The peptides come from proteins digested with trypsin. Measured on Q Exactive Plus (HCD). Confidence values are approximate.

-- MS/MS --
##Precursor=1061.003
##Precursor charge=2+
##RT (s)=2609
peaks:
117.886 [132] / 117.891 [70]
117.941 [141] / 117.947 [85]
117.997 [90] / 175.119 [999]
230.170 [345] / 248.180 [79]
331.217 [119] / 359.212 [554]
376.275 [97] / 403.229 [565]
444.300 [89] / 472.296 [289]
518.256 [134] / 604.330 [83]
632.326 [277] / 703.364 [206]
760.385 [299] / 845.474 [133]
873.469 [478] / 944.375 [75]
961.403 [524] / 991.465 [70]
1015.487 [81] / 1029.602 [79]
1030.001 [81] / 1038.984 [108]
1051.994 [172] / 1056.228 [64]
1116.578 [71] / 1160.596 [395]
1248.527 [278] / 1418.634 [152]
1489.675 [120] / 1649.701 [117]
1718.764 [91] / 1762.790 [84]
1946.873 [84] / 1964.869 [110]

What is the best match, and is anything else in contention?
- [TMT6plex]-ELC[Carbamidomethyl]AGIWTPGC[Carbamidomethyl]EDLDR: 99%

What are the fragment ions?
175.119 y1; 230.170 intact tag; 331.217 a1; 359.212 b1; 403.229 y3; 444.300 a2; 472.296 b2; 518.256 y4; 604.330 a3; 632.326 b3; 703.364 b4; 760.385 b5; 845.474 a6; 873.469 b6; 944.375 y8-NH3; 961.403 y8; 1051.994 p-H2O^2; 1160.596 b8; 1248.527 y10; 1418.634 y12; 1489.675 y13; 1649.701 y14; 1718.764 b13; 1762.790 y15; 1946.873 b15

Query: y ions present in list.
y1, y3, y4, y8, y10, y12, y13, y14 and y15.

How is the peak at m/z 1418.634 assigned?
You are looking at y12 at m/z 1418.634, which corresponds to the last 12 residues (GIWTPGCEDLDR), charge 1+.